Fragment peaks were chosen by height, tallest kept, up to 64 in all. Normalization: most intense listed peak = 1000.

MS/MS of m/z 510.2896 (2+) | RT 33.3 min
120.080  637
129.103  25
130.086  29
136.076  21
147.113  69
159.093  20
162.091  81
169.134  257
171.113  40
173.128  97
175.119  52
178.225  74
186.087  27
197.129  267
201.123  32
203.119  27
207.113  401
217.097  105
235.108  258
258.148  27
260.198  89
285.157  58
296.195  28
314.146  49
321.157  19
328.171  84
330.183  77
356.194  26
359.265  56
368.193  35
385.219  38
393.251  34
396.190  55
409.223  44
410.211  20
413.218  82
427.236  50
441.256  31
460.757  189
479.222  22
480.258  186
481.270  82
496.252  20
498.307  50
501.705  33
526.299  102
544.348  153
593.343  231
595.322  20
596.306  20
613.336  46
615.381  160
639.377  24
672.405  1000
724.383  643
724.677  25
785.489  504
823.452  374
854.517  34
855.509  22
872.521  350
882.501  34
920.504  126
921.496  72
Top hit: VPVMIAAYR (99%)
Share of listed intensity explained: 33% | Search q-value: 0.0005 | Observed mass: 1018.565 Da
Ion assignments:
120.080  637 <none>
129.103  25 <none>
130.086  29 <none>
136.076  21 <imm. Y>
147.113  69 <none>
159.093  20 <none>
162.091  81 <none>
169.134  257 <a2>
171.113  40 <none>
173.128  97 <none>
175.119  52 <y1>
178.225  74 <none>
186.087  27 <none>
197.129  267 <b2>
201.123  32 <none>
203.119  27 <none>
207.113  401 <none>
217.097  105 <none>
235.108  258 <none>
258.148  27 <none>
260.198  89 <none>
285.157  58 <none>
296.195  28 <b3>
314.146  49 <none>
321.157  19 <y2-NH3>
328.171  84 <internal PVM>
330.183  77 <none>
356.194  26 <none>
359.265  56 <none>
368.193  35 <none>
385.219  38 <none>
393.251  34 <none>
396.190  55 <none>
409.223  44 <y3>
410.211  20 <none>
413.218  82 <none>
427.236  50 <b4>
441.256  31 <internal PVMI>
460.757  189 <y8++>
479.222  22 <none>
480.258  186 <y4>
481.270  82 <none>
496.252  20 <none>
498.307  50 <none>
501.705  33 <none>
526.299  102 <none>
544.348  153 <none>
593.343  231 <y5>
595.322  20 <none>
596.306  20 <none>
613.336  46 <none>
615.381  160 <none>
639.377  24 <none>
672.405  1000 <none>
724.383  643 <y6>
724.677  25 <none>
785.489  504 <none>
823.452  374 <y7>
854.517  34 <none>
855.509  22 <none>
872.521  350 <none>
882.501  34 <none>
920.504  126 <y8>
921.496  72 <none>

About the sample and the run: Sample from Pyropia haitanensis. The peptides come from proteins digested with trypsin. Measured on Orbitrap Fusion Lumos (HCD).